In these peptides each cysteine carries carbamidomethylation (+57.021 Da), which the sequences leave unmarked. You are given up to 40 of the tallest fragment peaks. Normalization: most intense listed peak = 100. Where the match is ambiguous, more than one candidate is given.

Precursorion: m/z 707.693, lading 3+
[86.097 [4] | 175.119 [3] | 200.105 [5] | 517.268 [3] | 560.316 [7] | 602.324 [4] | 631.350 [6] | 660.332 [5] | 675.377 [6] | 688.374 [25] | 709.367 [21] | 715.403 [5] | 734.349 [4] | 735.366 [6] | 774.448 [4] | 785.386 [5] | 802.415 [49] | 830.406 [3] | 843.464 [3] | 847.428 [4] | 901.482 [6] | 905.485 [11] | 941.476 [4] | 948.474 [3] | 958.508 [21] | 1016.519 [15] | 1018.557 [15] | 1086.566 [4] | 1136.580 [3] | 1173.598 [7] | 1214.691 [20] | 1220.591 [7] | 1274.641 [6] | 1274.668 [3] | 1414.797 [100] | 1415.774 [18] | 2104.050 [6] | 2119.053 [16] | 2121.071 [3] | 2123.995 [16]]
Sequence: AQSVANYLTSQGVNGANLSAR
Certainty: 0.99
Explained intensity: 42%
Bonds covered: 12 of 20
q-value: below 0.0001
Observed mass: 2120.057 Da
Assigned peaks:
86.097,Imm-L/I
175.119,y(1)
200.105,b(2)
560.316,y(5)
631.350,y(6)
688.374,y(7)
734.349,b(7)
785.386,y(8)-NH3
802.415,y(8)
830.406,b(8)-NH3
847.428,b(8)
901.482,y(9)
941.476,y(10)-NH3
948.474,b(9)
958.508,y(10)
1016.519,y(20)-H2O^2
1086.566,y(11)
1173.598,y(12)
1220.591,b(12)
1274.641,y(13)
2121.071,p

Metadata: Origin (species): Pseudomonas fluorescens. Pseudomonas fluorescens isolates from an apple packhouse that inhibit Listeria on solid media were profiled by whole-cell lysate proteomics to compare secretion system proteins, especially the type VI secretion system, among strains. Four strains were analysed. Recorded for this sample: material: cells; medium: BHI broth; time: 24 h growth; extract: whole-cell lysate, tryptic digest. Proteins were cut into peptides with trypsin. Mass spectrometer used: TripleTOF 6600.